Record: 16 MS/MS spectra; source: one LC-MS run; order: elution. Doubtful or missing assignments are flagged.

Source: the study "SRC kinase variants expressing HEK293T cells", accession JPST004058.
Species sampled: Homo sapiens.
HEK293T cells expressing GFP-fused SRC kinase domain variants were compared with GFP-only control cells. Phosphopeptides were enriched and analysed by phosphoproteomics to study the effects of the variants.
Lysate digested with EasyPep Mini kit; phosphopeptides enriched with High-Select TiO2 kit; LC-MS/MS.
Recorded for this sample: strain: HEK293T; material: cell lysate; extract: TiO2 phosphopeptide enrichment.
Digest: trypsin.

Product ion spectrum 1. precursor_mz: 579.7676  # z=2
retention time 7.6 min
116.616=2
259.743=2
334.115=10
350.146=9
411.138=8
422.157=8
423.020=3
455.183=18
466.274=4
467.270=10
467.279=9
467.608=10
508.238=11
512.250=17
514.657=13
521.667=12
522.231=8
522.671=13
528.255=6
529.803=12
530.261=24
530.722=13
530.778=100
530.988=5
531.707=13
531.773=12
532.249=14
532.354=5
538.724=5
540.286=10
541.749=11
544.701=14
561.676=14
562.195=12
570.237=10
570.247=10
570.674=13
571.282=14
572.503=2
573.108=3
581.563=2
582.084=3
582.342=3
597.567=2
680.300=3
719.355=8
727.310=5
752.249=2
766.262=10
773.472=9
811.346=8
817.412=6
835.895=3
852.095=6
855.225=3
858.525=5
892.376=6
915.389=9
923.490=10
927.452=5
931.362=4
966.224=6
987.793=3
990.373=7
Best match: SRS[+79.9663]TNTAVSR 40%; alternatively SRSTNTAVS[+79.9663]R 20%; alternatively SRSTNT[+79.9663]AVSR 15%; alternatively SRST[+79.9663]NTAVSR 10%
Taxon: Homo sapiens
Identified fragments (best match):
| m/z | ion |
|---|---|
| 411.138 | b3 |
| 528.255 | b5-H3PO4 |
| 530.778 | p-H3PO4^2+ |
| 817.412 | y8-H3PO4 |
| 915.389 | y8 |

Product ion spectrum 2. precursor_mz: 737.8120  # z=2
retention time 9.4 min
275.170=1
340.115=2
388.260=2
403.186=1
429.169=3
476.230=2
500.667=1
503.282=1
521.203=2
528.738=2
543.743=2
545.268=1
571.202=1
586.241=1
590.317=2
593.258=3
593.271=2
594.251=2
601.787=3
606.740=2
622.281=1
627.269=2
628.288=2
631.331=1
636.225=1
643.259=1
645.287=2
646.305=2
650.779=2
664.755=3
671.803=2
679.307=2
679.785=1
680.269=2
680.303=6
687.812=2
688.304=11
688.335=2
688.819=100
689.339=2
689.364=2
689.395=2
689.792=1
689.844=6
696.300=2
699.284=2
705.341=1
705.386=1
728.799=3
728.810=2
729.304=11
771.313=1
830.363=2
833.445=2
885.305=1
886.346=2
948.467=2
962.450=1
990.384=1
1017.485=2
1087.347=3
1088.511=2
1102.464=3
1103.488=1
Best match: SSNAS[+79.9663]DKDSDLQK 95%
Modified residues: phosphorylation on S5; Taxon: Homo sapiens
Identified fragments:
| m/z | ion |
|---|---|
| 275.170 | y2 |
| 388.260 | y3 |
| 429.169 | b5-H3PO4 |
| 503.282 | y4 |
| 590.317 | y5 |
| 601.787 | y11-H3PO4^2+ |
| 650.779 | y11^2+ |
| 664.755 | b12^2+ |
| 688.304 | y6-NH3 |
| 688.819 | p-H3PO4^2+ |
| 705.341 | y6 |
| 728.799 | p-H2O^2+ |
| 729.304 | p-NH3^2+ |
| 833.445 | y7 |
| 885.305 | b8 |
| 948.467 | y8 |
| 1017.485 | y9-H3PO4 |
| 1087.347 | b10 |
| 1088.511 | y10-H3PO4 |
| 1102.464 | b11-H3PO4 |

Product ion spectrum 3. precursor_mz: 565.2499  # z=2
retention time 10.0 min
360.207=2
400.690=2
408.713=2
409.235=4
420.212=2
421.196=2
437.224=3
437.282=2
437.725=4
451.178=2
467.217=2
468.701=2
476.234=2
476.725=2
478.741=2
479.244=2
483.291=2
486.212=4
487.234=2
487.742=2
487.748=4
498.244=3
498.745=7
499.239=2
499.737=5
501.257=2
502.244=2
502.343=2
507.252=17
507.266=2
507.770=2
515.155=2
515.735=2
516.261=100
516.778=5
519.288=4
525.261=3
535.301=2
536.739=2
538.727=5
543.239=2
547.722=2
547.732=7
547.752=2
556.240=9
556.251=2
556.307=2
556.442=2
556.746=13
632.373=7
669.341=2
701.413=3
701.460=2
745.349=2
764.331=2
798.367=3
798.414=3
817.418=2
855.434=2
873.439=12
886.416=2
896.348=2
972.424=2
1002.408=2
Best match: GTGDS[+79.9663]LRESK 98%
Modified residues: phosphorylation on S5; Taxon: Homo sapiens
Identified fragments:
| m/z | ion |
|---|---|
| 408.713 | y7-H3PO4^2+ |
| 437.224 | y8-H3PO4^2+ |
| 486.212 | y8^2+ |
| 487.748 | y9-H3PO4^2+ |
| 516.261 | p-H3PO4^2+ |
| 519.288 | y4 |
| 536.739 | y9^2+ |
| 556.240 | p-H2O^2+ |
| 632.373 | y5 |
| 798.367 | b8-H3PO4 |
| 873.439 | y8-H3PO4 |
| 896.348 | b8 |

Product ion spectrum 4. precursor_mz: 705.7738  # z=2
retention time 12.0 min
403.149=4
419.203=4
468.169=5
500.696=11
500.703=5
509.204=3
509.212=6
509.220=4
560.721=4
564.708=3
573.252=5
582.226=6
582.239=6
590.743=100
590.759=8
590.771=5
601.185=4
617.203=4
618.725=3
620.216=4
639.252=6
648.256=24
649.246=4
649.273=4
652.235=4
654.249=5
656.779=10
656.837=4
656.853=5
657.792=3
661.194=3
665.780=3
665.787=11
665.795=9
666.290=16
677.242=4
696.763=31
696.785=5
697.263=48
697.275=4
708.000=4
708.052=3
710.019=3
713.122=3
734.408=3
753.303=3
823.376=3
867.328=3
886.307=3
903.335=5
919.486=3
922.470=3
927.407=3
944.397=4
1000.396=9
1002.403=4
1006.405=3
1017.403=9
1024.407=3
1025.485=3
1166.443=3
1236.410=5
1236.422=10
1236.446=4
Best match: DDYPSRGY[+79.9663]SDR 95%
Modified residues: phosphorylation on Y8; Taxon: Homo sapiens
Identified fragments:
| m/z | ion |
|---|---|
| 500.696 | y8-NH3^2+ |
| 509.212 | y8^2+ |
| 582.226 | y9-NH3^2+ |
| 590.743 | y9^2+ |
| 618.725 | b10^2+ |
| 620.216 | y4 |
| 639.252 | y10-H2O^2+ |
| 648.256 | y10^2+ |
| 656.779 | p-H3PO4^2+ |
| 677.242 | y5 |
| 696.763 | p-H2O^2+ |
| 697.263 | p-NH3^2+ |
| 903.335 | y7-NH3 |
| 1000.396 | y8-NH3 |
| 1017.403 | y8 |
| 1236.422 | b10 |

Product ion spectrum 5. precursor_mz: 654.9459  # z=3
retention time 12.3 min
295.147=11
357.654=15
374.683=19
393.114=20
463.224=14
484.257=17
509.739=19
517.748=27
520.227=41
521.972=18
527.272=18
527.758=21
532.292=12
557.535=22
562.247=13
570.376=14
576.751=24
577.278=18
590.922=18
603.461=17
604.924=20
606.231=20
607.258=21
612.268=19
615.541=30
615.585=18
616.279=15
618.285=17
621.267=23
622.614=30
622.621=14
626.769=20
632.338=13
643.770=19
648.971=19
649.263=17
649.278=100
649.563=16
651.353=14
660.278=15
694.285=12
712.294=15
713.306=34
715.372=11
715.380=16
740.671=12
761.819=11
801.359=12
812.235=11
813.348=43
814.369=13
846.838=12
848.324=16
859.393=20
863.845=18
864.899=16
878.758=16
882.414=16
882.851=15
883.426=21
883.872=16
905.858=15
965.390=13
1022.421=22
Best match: TPASKS[+79.9663]PSEGQTATTS[+79.9663]PR 35%; alternatively T[+79.9663]PASKSPSEGQTATTS[+79.9663]PR 10%; alternatively TPASKS[+79.9663]PSEGQTATT[+79.9663]SPR 10%; alternatively TPASKSPS[+79.9663]EGQTATTS[+79.9663]PR 5%
Identified fragments (best match):
| m/z | ion |
|---|---|
| 577.278 | b12-H3PO4^2+ |
| 649.263 | p-NH3^3+ |
| 651.353 | b7-H3PO4 |
| 694.285 | y6-H2O |
| 712.294 | y6 |
| 715.372 | y7-H3PO4 |
| 813.348 | y7 |
| 882.414 | y17-H3PO4^2+ |
| 882.851 | y16^2+ |
| 965.390 | b9 |
| 1022.421 | b10 |

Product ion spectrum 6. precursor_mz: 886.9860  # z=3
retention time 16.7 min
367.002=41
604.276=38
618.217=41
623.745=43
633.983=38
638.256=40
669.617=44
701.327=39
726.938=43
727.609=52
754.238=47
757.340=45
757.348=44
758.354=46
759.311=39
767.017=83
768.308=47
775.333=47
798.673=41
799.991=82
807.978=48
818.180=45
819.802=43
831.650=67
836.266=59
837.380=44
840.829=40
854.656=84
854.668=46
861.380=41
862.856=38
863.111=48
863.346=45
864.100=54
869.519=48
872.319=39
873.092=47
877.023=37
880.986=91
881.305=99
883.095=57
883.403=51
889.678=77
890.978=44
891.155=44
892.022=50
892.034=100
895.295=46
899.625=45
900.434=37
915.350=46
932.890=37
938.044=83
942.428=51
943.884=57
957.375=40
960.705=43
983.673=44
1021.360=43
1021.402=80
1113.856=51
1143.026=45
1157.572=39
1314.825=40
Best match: DYSDHPSGGSYRDSY[+79.9663]ESY[+79.9663]GNSR 15%; alternatively DYSDHPSGGSY[+79.9663]RDSY[+79.9663]ESYGNSR 10%; alternatively DYSDHPSGGSYRDSYES[+79.9663]Y[+79.9663]GNSR 5%; alternatively DYSDHPSGGSYRDSY[+79.9663]ES[+79.9663]YGNSR 5%
Identified fragments (best match):
| m/z | ion |
|---|---|
| 618.217 | b5 |
| 872.319 | y13^2+ |
| 880.986 | p-H2O^3+ |
| 881.305 | p-NH3^3+ |
| 1021.360 | y17^2+ |
| 1113.856 | b18^2+ |

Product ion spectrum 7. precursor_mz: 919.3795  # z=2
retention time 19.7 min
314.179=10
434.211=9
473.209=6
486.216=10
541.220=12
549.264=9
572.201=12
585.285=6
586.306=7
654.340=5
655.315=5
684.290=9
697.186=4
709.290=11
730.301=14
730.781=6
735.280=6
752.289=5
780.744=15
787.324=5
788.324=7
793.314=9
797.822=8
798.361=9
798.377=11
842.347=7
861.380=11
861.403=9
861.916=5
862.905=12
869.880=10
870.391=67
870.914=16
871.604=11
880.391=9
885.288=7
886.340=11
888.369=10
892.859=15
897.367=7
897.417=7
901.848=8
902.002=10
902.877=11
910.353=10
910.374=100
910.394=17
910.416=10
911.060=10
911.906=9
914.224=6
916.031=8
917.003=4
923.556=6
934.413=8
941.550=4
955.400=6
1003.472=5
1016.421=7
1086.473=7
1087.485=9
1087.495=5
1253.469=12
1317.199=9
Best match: ENVELS[+79.9663]PTTGHC[+57.0215]NSGR 85%
Modified residues: phosphorylation on S6 and carbamidomethylation on C12; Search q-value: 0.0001; Taxon: Homo sapiens
Identified fragments:
| m/z | ion |
|---|---|
| 585.285 | b5 |
| 730.301 | y6 |
| 752.289 | b6 |
| 787.324 | y7 |
| 870.391 | p-H3PO4^2+ |
| 888.369 | y8 |
| 910.374 | p-H2O^2+ |
| 1086.473 | y10 |
| 1087.485 | y10 13C |
| 1253.469 | y11 |

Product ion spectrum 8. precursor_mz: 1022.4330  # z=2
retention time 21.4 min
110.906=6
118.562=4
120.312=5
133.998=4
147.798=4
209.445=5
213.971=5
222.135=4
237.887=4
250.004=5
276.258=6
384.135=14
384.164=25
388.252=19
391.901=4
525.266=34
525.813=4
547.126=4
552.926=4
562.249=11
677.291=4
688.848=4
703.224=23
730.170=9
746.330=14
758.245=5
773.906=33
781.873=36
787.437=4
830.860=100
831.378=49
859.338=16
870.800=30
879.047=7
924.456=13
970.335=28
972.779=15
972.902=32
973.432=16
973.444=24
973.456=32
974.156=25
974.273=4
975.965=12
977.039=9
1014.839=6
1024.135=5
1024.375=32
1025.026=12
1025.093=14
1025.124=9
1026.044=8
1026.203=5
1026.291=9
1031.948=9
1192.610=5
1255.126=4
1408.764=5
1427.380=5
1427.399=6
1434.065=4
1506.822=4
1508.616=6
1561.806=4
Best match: HMDPPPAPVQDRS[+79.9663]PS[+79.9663]PR 90%
Modified residues: phosphorylation on S13 and phosphorylation on S15; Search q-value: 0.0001; Taxon: Homo sapiens
Identified fragments:
| m/z | ion |
|---|---|
| 384.135 | b3 |
| 703.224 | y5 |
| 746.330 | b7 |
| 781.873 | y14-H3PO4^2+ |
| 830.860 | y14^2+ |
| 859.338 | y6 |
| 924.456 | b9-H2O |
| 973.444 | p-H3PO4^2+ |
| 1508.616 | b13 |

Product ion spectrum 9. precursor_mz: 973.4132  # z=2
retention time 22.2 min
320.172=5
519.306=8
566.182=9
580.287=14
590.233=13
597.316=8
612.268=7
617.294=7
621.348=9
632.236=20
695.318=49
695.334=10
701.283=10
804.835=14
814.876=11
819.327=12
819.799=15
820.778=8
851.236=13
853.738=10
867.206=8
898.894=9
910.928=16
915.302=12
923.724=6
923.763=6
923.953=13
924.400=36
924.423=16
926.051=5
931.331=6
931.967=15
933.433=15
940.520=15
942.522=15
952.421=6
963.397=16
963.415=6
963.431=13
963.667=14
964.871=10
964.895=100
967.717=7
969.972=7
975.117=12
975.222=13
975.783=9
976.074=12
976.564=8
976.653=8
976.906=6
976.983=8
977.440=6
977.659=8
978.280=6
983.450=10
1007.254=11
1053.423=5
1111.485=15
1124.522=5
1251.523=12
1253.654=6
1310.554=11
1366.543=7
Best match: YRPYDGAAS[+79.9663]AYAQNYR 65%; alternatively YRPYDGAASAY[+79.9663]AQNYR 20%
Taxon: Homo sapiens
Identified fragments (best match):
| m/z | ion |
|---|---|
| 320.172 | b2 |
| 580.287 | b4 |
| 695.318 | b5 |
| 804.835 | b14^2+ |
| 924.423 | p-H3PO4^2+ |
| 963.431 | b9-H3PO4 |
| 964.895 | p-NH3^2+ |
| 1251.523 | y11 |
| 1366.543 | b12 |

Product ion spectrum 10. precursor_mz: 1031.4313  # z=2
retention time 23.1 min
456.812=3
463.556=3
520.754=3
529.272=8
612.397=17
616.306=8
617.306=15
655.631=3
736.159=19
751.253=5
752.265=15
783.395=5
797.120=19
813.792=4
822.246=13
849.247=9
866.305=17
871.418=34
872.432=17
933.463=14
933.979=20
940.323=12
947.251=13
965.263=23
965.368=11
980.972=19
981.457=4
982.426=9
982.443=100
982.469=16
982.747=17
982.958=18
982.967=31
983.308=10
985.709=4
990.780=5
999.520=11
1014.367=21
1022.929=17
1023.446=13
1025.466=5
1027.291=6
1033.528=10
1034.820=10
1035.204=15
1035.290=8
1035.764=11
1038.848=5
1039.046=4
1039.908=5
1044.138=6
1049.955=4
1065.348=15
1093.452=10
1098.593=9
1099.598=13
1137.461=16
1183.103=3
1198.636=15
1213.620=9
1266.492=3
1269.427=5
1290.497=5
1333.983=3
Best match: S[+79.9663]GSS[+79.9663]QELDVKPSASPQER 45%; alternatively S[+79.9663]GS[+79.9663]SQELDVKPSASPQER 30%; alternatively SGS[+79.9663]S[+79.9663]QELDVKPSASPQER 10%
Taxon: Homo sapiens
Identified fragments (best match):
| m/z | ion |
|---|---|
| 529.272 | y4 |
| 616.306 | y5 |
| 736.159 | b6 |
| 783.395 | y14-H2O^2+ |
| 849.247 | b7 |
| 866.305 | b8-H3PO4 |
| 871.418 | y8 |
| 947.251 | b8-NH3 |
| 965.368 | b9-H3PO4 |
| 982.443 | p-H3PO4^2+ |
| 999.520 | y9 |
| 1022.929 | p-NH3^2+ |
| 1093.452 | b10-H3PO4 |
| 1098.593 | y10 |
| 1213.620 | y11 |

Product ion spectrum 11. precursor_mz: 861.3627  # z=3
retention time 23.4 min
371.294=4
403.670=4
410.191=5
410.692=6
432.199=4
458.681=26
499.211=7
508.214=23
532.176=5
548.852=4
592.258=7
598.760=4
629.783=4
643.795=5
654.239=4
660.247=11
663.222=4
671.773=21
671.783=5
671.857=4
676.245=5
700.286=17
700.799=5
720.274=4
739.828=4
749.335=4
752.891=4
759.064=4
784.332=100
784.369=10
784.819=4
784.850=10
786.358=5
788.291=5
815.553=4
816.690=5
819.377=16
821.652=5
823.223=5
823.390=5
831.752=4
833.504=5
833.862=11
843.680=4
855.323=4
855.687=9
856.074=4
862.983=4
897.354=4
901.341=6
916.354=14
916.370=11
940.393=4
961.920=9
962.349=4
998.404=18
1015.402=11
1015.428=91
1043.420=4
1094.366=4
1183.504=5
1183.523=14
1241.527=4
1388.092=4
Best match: QENC[+57.0215]GAQQVPAGPGTST[+79.9663]PPSS[+79.9663]PVR 35%; alternatively QENC[+57.0215]GAQQVPAGPGTS[+79.9663]TPPSS[+79.9663]PVR 25%; alternatively QENC[+57.0215]GAQQVPAGPGTST[+79.9663]PPS[+79.9663]SPVR 10%; alternatively QENC[+57.0215]GAQQVPAGPGT[+79.9663]STPPSS[+79.9663]PVR 10%
Identified fragments (best match):
| m/z | ion |
|---|---|
| 410.191 | y7^2+ |
| 532.176 | b4 |
| 660.247 | b6 |
| 671.773 | y12^2+ |
| 700.286 | y13^2+ |
| 784.332 | y15^2+ |
| 788.291 | b7 |
| 819.377 | y7 |
| 833.862 | y16^2+ |
| 855.687 | p-NH3^3+ |
| 916.354 | b8 |
| 961.920 | y18^2+ |
| 998.404 | b9-NH3 |
| 1015.428 | b9 |
| 1183.523 | b11 |

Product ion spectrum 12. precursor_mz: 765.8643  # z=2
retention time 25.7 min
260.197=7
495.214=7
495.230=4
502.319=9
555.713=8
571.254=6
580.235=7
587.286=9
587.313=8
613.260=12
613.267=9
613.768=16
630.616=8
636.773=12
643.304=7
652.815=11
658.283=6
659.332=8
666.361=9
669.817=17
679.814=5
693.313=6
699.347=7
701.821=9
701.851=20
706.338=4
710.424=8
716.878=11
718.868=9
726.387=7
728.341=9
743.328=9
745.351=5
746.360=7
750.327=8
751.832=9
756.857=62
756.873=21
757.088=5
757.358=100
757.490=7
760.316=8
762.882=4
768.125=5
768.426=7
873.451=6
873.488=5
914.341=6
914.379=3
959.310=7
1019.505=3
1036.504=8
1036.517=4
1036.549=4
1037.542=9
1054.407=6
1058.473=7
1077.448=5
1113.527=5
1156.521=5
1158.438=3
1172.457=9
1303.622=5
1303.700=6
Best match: EVEHYKY[+79.9663]ELLK 99%
Modified residues: phosphorylation on Y7; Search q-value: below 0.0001; Taxon: Homo sapiens
Identified fragments:
| m/z | ion |
|---|---|
| 260.197 | y2 |
| 495.214 | b4 |
| 502.319 | y4 |
| 587.286 | y8^2+ |
| 643.304 | y9-NH3^2+ |
| 658.283 | b5 |
| 716.878 | p-H3PO4^2+ |
| 728.341 | y5-NH3 |
| 745.351 | y5 |
| 756.857 | p-H2O^2+ |
| 757.358 | p-NH3^2+ |
| 873.451 | y6 |
| 1019.505 | y7-NH3 |
| 1036.517 | y7 |
| 1158.438 | b8 |

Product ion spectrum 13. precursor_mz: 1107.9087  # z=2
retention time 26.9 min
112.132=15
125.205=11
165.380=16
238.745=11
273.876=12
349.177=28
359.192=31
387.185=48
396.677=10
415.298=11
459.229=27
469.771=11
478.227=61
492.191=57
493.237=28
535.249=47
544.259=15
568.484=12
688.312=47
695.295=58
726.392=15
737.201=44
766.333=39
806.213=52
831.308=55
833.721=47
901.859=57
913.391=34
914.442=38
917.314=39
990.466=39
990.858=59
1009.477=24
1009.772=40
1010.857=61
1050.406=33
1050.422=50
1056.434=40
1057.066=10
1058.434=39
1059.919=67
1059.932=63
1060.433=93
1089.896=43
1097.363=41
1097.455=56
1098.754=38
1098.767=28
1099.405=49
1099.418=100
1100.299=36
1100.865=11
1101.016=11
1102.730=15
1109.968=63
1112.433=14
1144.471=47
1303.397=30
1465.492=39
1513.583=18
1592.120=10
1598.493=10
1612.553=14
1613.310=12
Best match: ESVAS[+79.9663]MGADSGDDFASDGSSSR 50%; alternatively ESVASMGADS[+79.9663]GDDFASDGSSSR 35%; alternatively ES[+79.9663]VASMGADSGDDFASDGSSSR 5%
Taxon: Homo sapiens
Identified fragments (best match):
| m/z | ion |
|---|---|
| 349.177 | y3 |
| 359.192 | a4 |
| 387.185 | b4 |
| 493.237 | y5 |
| 695.295 | y7 |
| 766.333 | y8 |
| 831.308 | y17^2+ |
| 913.391 | y9 |
| 990.858 | y20-H2O^2+ |
| 1099.405 | p-NH3^2+ |
| 1513.583 | y16-NH3 |

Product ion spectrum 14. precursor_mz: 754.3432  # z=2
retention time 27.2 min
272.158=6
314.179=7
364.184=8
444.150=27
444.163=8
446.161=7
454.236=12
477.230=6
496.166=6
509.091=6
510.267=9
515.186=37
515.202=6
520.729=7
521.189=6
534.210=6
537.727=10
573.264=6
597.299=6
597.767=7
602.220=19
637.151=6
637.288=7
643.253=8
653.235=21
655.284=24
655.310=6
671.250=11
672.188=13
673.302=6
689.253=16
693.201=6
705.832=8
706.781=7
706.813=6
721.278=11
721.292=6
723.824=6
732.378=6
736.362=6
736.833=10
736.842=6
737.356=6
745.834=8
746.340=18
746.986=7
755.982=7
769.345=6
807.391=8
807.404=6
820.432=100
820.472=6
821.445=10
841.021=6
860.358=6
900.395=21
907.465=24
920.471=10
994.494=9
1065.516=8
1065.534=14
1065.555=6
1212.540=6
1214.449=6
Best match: S[+79.9663]KYEIAVETEMK 60%; alternatively SKY[+79.9663]EIAVETEMK 30%
Taxon: Homo sapiens
Identified fragments (best match):
| m/z | ion |
|---|---|
| 637.288 | y5 |
| 736.362 | y6 |
| 745.834 | p-NH3^2+ |
| 807.391 | y7 |
| 920.471 | y8 |
| 1212.540 | b10-H2O |

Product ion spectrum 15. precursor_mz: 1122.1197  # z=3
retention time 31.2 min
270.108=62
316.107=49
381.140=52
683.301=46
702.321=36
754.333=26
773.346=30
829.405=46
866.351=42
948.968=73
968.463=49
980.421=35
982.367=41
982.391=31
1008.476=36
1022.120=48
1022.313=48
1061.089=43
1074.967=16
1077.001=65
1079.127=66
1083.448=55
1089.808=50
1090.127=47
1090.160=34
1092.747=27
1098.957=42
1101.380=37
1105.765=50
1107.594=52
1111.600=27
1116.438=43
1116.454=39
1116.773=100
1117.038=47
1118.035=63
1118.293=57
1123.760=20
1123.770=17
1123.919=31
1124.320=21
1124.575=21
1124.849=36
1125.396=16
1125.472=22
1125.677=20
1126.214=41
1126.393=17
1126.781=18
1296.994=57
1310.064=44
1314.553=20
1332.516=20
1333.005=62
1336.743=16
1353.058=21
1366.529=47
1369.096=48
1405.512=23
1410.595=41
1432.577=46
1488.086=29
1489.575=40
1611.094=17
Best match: EGETQGVAFEHESPADFQNS[+79.9663]QS[+79.9663]PVQDQDK 85%
Modified residues: phosphorylation on S20 and phosphorylation on S22; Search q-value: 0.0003; Taxon: Homo sapiens
Identified fragments:
| m/z | ion |
|---|---|
| 683.301 | b7-H2O |
| 754.333 | b8-H2O |
| 829.405 | y7 |
| 980.421 | b18^2+ |
| 982.367 | y16^2+ |
| 1116.438 | p-NH3^3+ |
| 1116.773 | p-NH3^3+ 13C |
| 1296.994 | y21^2+ |
| 1314.553 | b12 |
| 1332.516 | y22^2+ |
| 1366.529 | b24^2+ |
| 1405.512 | y11 |
| 1488.086 | b26^2+ |

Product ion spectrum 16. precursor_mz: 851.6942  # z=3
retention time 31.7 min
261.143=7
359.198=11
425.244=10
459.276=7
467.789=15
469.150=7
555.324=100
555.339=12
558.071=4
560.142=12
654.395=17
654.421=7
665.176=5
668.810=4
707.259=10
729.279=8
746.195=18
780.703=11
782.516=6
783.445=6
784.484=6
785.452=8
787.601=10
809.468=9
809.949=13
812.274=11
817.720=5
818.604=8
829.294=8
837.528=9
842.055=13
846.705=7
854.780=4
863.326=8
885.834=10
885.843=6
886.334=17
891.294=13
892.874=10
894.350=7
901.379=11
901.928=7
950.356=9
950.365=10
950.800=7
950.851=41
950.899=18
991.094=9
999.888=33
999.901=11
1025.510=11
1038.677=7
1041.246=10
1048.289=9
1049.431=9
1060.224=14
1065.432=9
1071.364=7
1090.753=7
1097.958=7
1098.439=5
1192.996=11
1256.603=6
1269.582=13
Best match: VADAKGDS[+79.9663]ESEEDEDLEVPVPSR 45%; alternatively VADAKGDSES[+79.9663]EEDEDLEVPVPSR 45%
Taxon: Homo sapiens
Identified fragments (best match):
| m/z | ion |
|---|---|
| 359.198 | y3 |
| 555.324 | y5 |
| 654.395 | y6 |
| 707.259 | b13^2+ |
| 783.445 | y7 |
| 829.294 | b15^2+ |
| 885.834 | b16^2+ |
| 886.334 | b16^2+ 13C |
| 901.379 | b17-H3PO4^2+ |
| 950.356 | b17^2+ |
| 950.899 | b18-H3PO4^2+ |
| 999.888 | b18^2+ |
| 1097.958 | b20^2+ |